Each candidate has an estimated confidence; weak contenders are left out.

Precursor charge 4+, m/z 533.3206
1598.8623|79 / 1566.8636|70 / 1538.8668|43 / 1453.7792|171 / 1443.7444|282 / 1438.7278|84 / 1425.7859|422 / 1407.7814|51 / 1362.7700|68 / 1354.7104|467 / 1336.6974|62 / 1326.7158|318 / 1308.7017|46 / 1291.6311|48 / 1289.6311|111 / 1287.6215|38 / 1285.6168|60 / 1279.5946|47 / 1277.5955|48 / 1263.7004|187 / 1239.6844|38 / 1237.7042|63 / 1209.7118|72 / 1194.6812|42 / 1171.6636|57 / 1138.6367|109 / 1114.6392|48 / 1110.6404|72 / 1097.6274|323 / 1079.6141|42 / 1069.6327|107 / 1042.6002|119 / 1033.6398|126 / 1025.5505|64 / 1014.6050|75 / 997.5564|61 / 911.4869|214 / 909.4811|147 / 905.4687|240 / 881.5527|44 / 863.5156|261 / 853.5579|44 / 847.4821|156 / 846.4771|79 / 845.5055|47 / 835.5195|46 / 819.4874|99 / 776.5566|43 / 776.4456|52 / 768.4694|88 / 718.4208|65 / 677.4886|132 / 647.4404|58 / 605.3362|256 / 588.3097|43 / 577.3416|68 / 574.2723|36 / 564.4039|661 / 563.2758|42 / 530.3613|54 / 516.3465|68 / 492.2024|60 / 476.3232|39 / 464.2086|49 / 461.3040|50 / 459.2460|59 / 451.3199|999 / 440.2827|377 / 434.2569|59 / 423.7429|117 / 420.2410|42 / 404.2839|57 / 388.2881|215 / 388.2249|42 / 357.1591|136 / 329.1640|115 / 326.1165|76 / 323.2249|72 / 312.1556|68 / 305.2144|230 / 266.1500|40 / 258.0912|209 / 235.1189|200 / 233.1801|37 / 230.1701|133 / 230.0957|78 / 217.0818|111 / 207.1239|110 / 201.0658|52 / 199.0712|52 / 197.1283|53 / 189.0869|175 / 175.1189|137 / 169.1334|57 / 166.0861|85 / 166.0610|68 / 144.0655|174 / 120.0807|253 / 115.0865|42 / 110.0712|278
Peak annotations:
| m/z | ion |
|---|---|
| 451.32 | y1 +K[TMTpro] |
| 564.40 | y2 +L |
| 677.49 | y3 +L |
| 776.56 | y4 +V |
| 1033.64 | y6 +PC[Carbamidomethyl] |
| 217.08 | b2 +DT |
| 863.52 | b5 +LTK[TMTpro] |
| 1097.63 | b7 +PH |
| 1194.68 | b8 +P |
| 1354.71 | b9 +C[Carbamidomethyl] |
| 1453.78 | b10 +V |
| 1566.86 | b11 +L |
| 577.34 | y7-NH3++ |
| 199.07 | b2-H2O |
| 312.16 | b3-H2O |
| 845.51 | b5-H2O |
| 1079.61 | b7-H2O |
| 1336.70 | b9-H2O |
| 189.09 | a2 |
| 835.52 | a5 |
| 1069.63 | a7 |
| 1326.72 | a9 |
| 1425.79 | a10 |
| 1538.87 | a11 |
| 357.16 | int. PC[Carbamidomethyl]V |
| 492.20 | int. PHPC[Carbamidomethyl] |
| 647.44 | int. LTK[TMTpro] |
| 768.47 | int. TK[TMTpro]PH |
| 110.07 | Imm-H |
| 305.21 | intact tag |
Top hit: DTLTK[TMTpro]PHPC[Carbamidomethyl]VLLK[TMTpro] (0.99)
Mods: a TMTpro tag on K5, carbamidomethylation on C9 and a TMTpro tag on K13 | Elemental formula: C84[13C]14H166N20[15N]4O25S | Theoretical neutral mass: 2129.2528 Da | Error: +0.2 ppm | Explained intensity: 46% | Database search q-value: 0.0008 | From protein: Copine-6 (Cpne6, A6KH05) | Species: Rattus norvegicus | Observed mass: 2129.253 Da | Order not fixed by the main ion series: D1-T2, L3-K5, P6-H7

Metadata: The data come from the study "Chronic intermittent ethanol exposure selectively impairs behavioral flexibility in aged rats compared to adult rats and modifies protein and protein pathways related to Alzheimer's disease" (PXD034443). The sample is from Rattus norvegicus. The protease used was trypsin. Spectra from Q Exactive HF.